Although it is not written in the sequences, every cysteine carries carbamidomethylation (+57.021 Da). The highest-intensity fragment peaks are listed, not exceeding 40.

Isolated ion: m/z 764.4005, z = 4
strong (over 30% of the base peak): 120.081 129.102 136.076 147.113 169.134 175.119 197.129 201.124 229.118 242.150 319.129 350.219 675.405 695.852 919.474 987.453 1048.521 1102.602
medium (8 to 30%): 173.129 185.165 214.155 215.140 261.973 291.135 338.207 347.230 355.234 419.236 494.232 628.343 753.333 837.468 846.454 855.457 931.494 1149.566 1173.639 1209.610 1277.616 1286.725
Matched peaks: 147.113 y1; 347.230 y3; 675.405 y6; 338.207 y6++; 919.474 y8; 1048.521 y9; 1149.566 y10; 350.219 b3; 837.468 b7; 419.236 b7++; 855.457 b15++; 129.102 y1-H2O; 846.454 b15-H2O++; 185.165 a2; 136.076 immonium Y
Proposed peptide: LVHILNM(ox)VTGTIHTYPVTEDESLQSLK, 0.90
Calculated monoisotopic mass: 3053.5743 Da
Mass error: -0.5 ppm
Matched intensity: 35%
Backbone bonds with an ion: 9 of 26
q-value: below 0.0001
Source protein: Inhibitor of nuclear factor kappa-B kinase subunit beta (IKBKB, O14920)
Residues whose order the peaks leave open: L1-H3, I4-M7, V8-Y15, P16-V17, D20-E21, S22-Q24, S25-L26

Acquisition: Organism: Homo sapiens. Experimental condition: strain: MOLM-14; material: cells; genotype: NRAS G12C; extract: multiplexed kinase inhibitor bead enrichment. The protease used was trypsin. MS/MS on Q Exactive HF, fragmentation by HCD.